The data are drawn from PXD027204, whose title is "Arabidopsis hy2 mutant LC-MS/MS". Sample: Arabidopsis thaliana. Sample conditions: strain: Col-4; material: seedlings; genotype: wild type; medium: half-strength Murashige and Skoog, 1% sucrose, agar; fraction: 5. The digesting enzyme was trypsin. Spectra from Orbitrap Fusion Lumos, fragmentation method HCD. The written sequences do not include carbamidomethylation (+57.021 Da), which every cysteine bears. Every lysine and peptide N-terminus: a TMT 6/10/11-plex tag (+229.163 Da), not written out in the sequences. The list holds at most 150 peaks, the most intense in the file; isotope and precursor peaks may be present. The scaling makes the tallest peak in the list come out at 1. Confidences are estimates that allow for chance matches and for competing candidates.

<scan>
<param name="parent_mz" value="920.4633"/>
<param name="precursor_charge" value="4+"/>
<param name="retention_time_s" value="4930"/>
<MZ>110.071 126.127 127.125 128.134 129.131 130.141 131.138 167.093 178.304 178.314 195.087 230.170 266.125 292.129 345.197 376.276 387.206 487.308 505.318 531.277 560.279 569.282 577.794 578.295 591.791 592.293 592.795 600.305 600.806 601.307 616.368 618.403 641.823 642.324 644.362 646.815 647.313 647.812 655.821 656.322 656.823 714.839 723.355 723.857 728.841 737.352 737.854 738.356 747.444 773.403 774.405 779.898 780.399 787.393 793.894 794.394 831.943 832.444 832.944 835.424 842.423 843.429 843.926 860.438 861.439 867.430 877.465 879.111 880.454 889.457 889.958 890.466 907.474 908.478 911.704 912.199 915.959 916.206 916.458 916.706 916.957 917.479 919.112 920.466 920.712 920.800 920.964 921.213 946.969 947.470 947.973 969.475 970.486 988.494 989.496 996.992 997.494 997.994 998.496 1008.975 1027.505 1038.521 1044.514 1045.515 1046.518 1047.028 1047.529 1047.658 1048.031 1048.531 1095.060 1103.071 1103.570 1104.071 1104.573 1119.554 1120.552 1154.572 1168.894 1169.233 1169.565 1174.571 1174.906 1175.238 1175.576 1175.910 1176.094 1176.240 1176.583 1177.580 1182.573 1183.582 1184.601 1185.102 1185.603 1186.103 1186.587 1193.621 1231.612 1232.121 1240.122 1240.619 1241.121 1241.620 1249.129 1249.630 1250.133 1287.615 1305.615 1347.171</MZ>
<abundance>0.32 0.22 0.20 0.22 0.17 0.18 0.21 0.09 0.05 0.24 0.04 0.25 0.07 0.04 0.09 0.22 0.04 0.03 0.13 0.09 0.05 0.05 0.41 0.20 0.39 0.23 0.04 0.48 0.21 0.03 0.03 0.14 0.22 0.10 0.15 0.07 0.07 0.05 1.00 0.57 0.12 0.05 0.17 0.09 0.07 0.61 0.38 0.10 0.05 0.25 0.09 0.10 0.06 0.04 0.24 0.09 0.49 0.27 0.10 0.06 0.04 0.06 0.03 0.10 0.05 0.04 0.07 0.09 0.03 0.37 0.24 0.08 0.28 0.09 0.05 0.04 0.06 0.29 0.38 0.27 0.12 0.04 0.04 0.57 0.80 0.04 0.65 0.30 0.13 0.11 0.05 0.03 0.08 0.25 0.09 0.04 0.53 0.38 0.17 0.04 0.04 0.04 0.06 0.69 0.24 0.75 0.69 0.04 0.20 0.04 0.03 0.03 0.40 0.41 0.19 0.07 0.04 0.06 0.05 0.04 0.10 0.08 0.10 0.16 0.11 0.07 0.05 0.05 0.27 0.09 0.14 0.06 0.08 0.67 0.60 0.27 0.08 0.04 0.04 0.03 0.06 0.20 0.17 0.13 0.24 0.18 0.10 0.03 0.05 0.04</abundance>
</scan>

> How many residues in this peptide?
Residue count: 25.

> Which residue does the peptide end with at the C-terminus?
Residue: lysine (K).

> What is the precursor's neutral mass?
3677.824 Da, from (m/z − 1.00728) × 4.

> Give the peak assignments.
y1 +K 376.276 | y2 +E 505.318 | y3 +L 618.403 | y4 +E 747.444 | y5 +C 907.474 | y7 +PD 1119.554 | y7++ 560.279 | y8 +G 1176.583 | y9 +E 1305.615 | y10++ +K 831.943 | y11++ +D 889.457 | y12++ +D 946.969 | y13++ +T 997.494 | y14++ +V 1047.028 | y15++ +I 1103.570 | y16++ +Y 1185.102 | y17++ +Q 1249.129 | y21+++ 969.475 | b1 +D 345.197 | b2 +W 531.277 | b3 +L 644.362 | b4 +E 773.403 | b5 +S 860.438 | b6 +Q 988.494 | b7 +G 1045.515 | b8 +H 1182.573 | b8++ 591.791 | b9++ +Q 655.821 | b10++ +Y 737.352 | b11++ +I 793.894 | b12++ +V 843.429 | b15++ +TDD 1008.975 | y2-H2O 487.308 | y9-H2O 1287.615 | y11-H2O++ 880.454 | y14-NH3++ 1038.521 | y15-NH3++ 1095.060 | y16-H2O++ 1176.094 | y17-H2O++ 1240.122 | y17-NH3++ 1240.619 | b5-H2O 842.423 | b6-H2O 970.486 | b7-H2O 1027.505 | b9-H2O++ 646.815 | b10-NH3++ 728.841 | a3 616.368 | a5 832.444 | prec-H2O++++ 915.959 | prec-NH3++++ 916.206 | prec++++ 920.466 | internal GH-CO 167.093 | internal GH 195.087 | internal HQ 266.125 | internal QY 292.129 | H immonium 110.071 | whole tag 230.170 | reporter ion 126.127 | reporter ion 127.125 | reporter ion 128.134 | reporter ion 129.131 | reporter ion 130.141 | reporter ion 131.138 | b8++ isotope 592.293 | b8++ 2nd isotope 592.795 | b9-H2O++ isotope 647.313 | b9-H2O++ 2nd isotope 647.812 | b9++ isotope 656.322 | b9++ 2nd isotope 656.823 | b10++ isotope 737.854 | b10++ 2nd isotope 738.356 | b4 isotope 774.405 | b11++ isotope 794.394 | b12++ isotope 843.926 | b5 isotope 861.439 | y11++ isotope 889.958 | y11++ 2nd isotope 890.466 | y5 isotope 908.478 | prec-NH3++++ isotope 916.458 | prec-NH3++++ 2nd isotope 916.706 | prec-NH3++++ 3rd isotope 916.957 | prec++++ isotope 920.712 | prec++++ 2nd isotope 920.964 | prec++++ 3rd isotope 921.213 | y12++ isotope 947.470 | y12++ 2nd isotope 947.973 | b6 isotope 989.496 | y13++ isotope 997.994 | y13++ 2nd isotope 998.496 | b7 isotope 1046.518 | y14++ isotope 1047.529 | y14++ 2nd isotope 1048.031 | y14++ 3rd isotope 1048.531 | y15++ isotope 1104.071 | y15++ 2nd isotope 1104.573 | y7 isotope 1120.552 | y8 isotope 1177.580 | b8 isotope 1183.582 | y16++ isotope 1185.603 | y16++ 2nd isotope 1186.103 | y17-NH3++ isotope 1241.121 | y17-NH3++ 2nd isotope 1241.620 | y17++ isotope 1249.630 | y17++ 2nd isotope 1250.133

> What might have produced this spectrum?
#1 DWLESQGHQYIVTDDKEGPDCELEK: very strong

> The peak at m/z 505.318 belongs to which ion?
Ion y2 is the peak at m/z 505.318: the last 2 residues (EK), charge 1+.

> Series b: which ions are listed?
b1, b2, b3, b4, b5, b6, b7, b8, b9, b10, b11, b12 and b15.

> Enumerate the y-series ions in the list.
y1, y2, y3, y4, y5, y7, y8, y9, y10, y11, y12, y13, y14, y15, y16, y17 and y21.